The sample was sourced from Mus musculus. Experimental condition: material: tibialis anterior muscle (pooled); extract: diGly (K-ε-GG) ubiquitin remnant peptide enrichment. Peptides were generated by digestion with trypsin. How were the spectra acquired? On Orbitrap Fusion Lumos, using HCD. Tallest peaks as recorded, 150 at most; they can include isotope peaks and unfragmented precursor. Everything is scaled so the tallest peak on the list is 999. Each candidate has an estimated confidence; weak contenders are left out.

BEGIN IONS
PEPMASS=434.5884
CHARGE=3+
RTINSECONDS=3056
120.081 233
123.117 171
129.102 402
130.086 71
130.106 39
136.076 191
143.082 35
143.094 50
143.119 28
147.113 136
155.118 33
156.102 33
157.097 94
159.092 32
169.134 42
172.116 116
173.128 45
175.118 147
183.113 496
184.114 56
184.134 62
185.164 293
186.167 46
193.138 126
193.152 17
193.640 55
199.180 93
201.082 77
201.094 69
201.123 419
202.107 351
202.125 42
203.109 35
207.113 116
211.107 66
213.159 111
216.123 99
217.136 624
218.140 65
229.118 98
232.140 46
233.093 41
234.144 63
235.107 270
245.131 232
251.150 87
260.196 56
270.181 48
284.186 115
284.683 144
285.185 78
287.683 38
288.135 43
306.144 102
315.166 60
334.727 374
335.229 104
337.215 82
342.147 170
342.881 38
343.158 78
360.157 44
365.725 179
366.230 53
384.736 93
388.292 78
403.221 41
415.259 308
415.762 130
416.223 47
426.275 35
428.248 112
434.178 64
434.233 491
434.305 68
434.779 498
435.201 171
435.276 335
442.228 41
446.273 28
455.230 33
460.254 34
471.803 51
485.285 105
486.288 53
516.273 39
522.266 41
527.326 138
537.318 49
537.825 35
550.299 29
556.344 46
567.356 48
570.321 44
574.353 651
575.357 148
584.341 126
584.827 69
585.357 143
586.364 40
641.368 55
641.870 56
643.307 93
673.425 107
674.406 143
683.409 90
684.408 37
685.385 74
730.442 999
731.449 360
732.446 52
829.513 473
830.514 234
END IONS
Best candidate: EVMIVGVGEKIK
Confidence: confident
Mods: none
Chemical formula: C58H104N14O17S
Calculated monoisotopic mass: 1300.7425 Da
Error: +0.7 ppm
Intensity explained: 39%
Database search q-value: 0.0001
From protein: ATP synthase F(1) complex subunit gamma, mitochondrial (Atp5f1c, Q91VR2)
Residues: 127-138
Species: Mus musculus
Observed mass: 1300.743 Da
Residues whose order the peaks leave open: E1-V2, G8-E9
Fragment assignments: y1-H2O (129.102) | y1-NH3 (130.086) | y1-H2O+i (130.106) | y1 (147.113) | a2 (201.123) | a2+i (202.125) | b2-H2O (211.107) | b2 (229.118) | y2 (260.196) | internal IVG (270.181) | y5^2 (287.683) | internal GEK (315.166) | y6^2 (337.215) | b3-H2O (342.147) | internal GVGE (343.158) | b3 (360.157) | y7^2 (365.725) | y7^2+i (366.230) | y3 (388.292) | y8^2 (415.259) | y8^2+i (415.762) | internal GEKI (428.248) | b4-H2O (455.230) | y9^2 (471.803) | y10^2 (537.318) | y5-H2O (556.344) | y5 (574.353) | y5+i (575.357) | y6 (673.425) | y7 (730.442) | y7+i (731.449) | y7+2i (732.446) | y8 (829.513) | y8+i (830.514)